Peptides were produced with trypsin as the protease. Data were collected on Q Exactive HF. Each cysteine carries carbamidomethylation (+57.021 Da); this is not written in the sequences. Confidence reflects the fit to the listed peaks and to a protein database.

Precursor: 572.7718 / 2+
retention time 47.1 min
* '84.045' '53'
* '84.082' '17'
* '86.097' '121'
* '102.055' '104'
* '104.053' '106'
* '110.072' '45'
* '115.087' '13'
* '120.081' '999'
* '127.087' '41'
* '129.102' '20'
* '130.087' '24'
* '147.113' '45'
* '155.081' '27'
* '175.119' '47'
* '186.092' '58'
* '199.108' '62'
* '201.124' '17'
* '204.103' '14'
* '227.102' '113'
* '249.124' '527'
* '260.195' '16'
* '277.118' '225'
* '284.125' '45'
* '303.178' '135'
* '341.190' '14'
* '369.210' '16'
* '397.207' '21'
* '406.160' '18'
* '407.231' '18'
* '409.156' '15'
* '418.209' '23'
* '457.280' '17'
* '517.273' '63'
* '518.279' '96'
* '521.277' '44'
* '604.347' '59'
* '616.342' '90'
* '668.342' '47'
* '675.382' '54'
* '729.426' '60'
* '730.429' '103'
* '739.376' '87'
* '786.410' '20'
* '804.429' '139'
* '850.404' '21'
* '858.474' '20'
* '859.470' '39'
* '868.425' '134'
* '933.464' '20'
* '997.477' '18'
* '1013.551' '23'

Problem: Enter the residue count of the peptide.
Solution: 9 residues.

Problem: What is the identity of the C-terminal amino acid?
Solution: K = lysine.

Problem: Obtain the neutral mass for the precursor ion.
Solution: That works out to 1143.529 Da: (m/z − 1.00728) × 2.

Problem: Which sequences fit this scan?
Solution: FEEAFNM(ox)LK 0.99

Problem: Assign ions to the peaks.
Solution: 147.11 y1+, 260.20 y2+, 407.23 y3+, 521.28 y4+, 668.34 y5+, 739.38 y6+, 868.43 y7+, 997.48 y8+, 277.12 b2+, 406.16 b3+, 129.10 y1-H2O+, 130.09 y1-NH3+, 457.28 y4-CH4SO+, 604.35 y5-CH4SO+, 675.38 y6-CH4SO+, 804.43 y7-CH4SO+, 850.40 y7-H2O+, 933.46 y8-CH4SO+, 249.12 a2+, 409.16 internal FNM(ox), 84.05 immonium E-H2O, 84.08 immonium K-NH3, 86.10 immonium L/I, 102.06 immonium E, 104.05 immonium M, 120.08 immonium F
Probable second peptide in the scan: MGPELVVDGAR (2+, m/z 572.29): 175.12 y1+, 303.18 y3+, 517.27 y5+, 616.34 y6+, 729.43 y7+